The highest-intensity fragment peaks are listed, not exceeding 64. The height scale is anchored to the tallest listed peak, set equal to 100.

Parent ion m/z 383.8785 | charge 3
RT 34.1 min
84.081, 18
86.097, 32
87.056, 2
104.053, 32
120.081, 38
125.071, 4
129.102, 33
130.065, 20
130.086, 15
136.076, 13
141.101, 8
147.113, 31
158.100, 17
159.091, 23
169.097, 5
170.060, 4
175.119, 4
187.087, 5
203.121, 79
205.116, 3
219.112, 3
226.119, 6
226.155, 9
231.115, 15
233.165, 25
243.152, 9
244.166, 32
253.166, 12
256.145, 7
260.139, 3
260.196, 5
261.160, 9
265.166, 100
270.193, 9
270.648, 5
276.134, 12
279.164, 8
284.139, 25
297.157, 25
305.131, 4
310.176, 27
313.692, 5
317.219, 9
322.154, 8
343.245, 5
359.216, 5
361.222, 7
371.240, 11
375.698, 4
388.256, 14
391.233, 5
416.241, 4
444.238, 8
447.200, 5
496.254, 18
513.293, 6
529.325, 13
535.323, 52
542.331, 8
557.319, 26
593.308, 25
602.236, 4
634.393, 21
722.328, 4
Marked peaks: immonium K-NH3 (84.081); immonium L/I (86.097); y(1)-H2O (129.102); y(1)-NH3 (130.086); immonium Y (136.076); y(1) (147.113); immonium W (159.091); b(2)-NH3 (253.166); b(2) (270.193); b(4)-NH3(2+) (270.648); b(4)(2+) (279.164); y(4)(2+) (297.157); y(2) (310.176); a(3) (343.245); b(3) (371.240); internal RTW (444.238); internal PWY (447.200); y(3) (496.254); a(4) (529.325); b(4) (557.319); y(4) (593.308)
Best candidate: LRTWPWYK
Confidence: near certain
Elemental formula: C58H80N14O11 | Theoretical neutral mass: 1148.6131 Da | Bonds covered: 6 of 7 | Order not fixed by the main ion series: L1-R2
Probably mixed in: MVFAGLK, 2+, precursor 383.22. Ions: b(2) (231.115); y(2) (260.196); y(3) (317.219); y(4) (388.256); y(5) (535.323); y(6) (634.393)

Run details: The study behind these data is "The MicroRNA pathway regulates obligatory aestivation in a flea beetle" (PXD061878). Species sampled: Psylliodes chrysocephalus. Recorded for this sample: material: whole body, adult females (pool of 4). Protease for the digest: trypsin. Measured on Q Exactive (HCD).